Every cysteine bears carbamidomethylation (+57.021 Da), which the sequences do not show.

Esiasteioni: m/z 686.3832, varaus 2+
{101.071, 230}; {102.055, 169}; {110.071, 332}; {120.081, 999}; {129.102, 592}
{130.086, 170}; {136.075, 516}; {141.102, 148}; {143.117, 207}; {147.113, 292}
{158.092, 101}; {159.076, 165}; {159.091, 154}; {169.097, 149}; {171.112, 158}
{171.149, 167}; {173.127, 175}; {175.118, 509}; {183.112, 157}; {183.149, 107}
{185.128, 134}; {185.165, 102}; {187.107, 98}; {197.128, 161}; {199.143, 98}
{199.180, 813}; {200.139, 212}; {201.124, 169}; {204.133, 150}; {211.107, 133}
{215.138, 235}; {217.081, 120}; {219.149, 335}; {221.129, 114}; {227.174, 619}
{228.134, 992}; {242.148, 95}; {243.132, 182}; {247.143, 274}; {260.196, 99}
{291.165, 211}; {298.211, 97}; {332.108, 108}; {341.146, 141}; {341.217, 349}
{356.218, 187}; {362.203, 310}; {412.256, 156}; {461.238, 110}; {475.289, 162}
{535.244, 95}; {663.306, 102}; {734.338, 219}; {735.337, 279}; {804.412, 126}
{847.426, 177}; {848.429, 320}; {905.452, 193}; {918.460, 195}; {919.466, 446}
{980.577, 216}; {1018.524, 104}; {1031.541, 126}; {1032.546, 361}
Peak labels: y1 = 175.12, y5 = 535.24, y6 = 663.31, y7 = 734.34, y8 = 847.43, y9 = 918.46, y10 = 1031.54, b2 = 228.13, b3 = 341.22, y1-NH3 = 158.09, b2-NH3 = 211.11, a2 = 200.14, internal-ILA = 298.21, internal-NILA = 412.26, immonium Q = 101.07, immonium E = 102.06
Possible peptides:
1. INILAIAQGSSER, probability 99%
Chemical formula: C58H102N18O20; Explained intensity: 25%; Protein: aspartate kinase (PTTT1_LOCUS14573, A0A8J9S651); Precursor neutral mass: 1370.752 Da

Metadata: In terms of species, the sample is from Phaeodactylum tricornutum. The sample: material: cells. Proteins were proteolysed with trypsin. The spectra were recorded on Q Exactive Plus.